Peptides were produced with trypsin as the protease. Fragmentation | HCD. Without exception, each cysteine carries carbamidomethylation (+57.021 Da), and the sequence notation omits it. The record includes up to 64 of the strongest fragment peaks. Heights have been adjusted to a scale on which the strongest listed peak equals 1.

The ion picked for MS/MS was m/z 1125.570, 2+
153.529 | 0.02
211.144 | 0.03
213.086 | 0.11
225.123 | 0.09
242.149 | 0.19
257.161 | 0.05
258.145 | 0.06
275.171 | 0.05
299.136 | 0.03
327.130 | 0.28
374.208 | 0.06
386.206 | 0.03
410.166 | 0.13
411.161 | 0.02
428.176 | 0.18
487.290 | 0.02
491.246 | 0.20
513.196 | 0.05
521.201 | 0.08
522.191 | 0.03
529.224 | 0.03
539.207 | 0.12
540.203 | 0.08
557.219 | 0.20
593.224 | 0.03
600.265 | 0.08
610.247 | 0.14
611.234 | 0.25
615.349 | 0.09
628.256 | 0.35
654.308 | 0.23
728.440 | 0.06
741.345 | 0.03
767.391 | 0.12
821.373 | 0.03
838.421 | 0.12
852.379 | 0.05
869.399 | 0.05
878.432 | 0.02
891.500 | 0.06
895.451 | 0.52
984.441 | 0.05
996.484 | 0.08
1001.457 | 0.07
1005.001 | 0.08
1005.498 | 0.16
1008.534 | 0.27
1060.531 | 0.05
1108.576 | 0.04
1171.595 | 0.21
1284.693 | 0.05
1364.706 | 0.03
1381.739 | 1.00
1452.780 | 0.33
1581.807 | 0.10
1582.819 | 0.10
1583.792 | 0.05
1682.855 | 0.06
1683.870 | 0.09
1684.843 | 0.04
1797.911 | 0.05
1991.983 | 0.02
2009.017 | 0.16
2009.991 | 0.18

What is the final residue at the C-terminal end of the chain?
It is lysine (K).

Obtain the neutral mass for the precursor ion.
First m/z − 1.00728, then × 2: 2249.125 Da.

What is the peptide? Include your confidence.
- LQPDNTEAPLYIGALYSEQK (prob. 99%)

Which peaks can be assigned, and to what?
  275.171 y2
  491.246 y4
  654.308 y5
  767.391 y6
  838.421 y7
  895.451 y8
  1008.534 y9
  1171.595 y10
  1284.693 y11
  1381.739 y12
  1452.780 y13
  1581.807 y14
  1682.855 y15
  1005.001 y18(2+)
  242.149 b2
  869.399 b8
  257.161 y2-H2O
  258.145 y2-NH3
  386.206 y3-H2O
  878.432 y8-NH3
  1364.706 y12-NH3
  1991.983 y18-NH3
  996.484 y18-NH3(2+)
  225.123 b2-NH3
  852.379 b8-NH3
  211.144 internal PL
  213.086 internal PD
  327.130 internal PDN
  374.208 internal PLY
  428.176 internal PDNT
  487.290 internal PLYI
  557.219 internal PDNTE
  615.349 internal PLYIGA
  628.256 internal PDNTEA
  1005.498 y18(2+) isotope
  1582.819 y14 isotope
  1683.870 y15 isotope

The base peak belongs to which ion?
mz=1381.739; ion=y12; description=the last 12 residues (PLYIGALYSEQK), charge 1+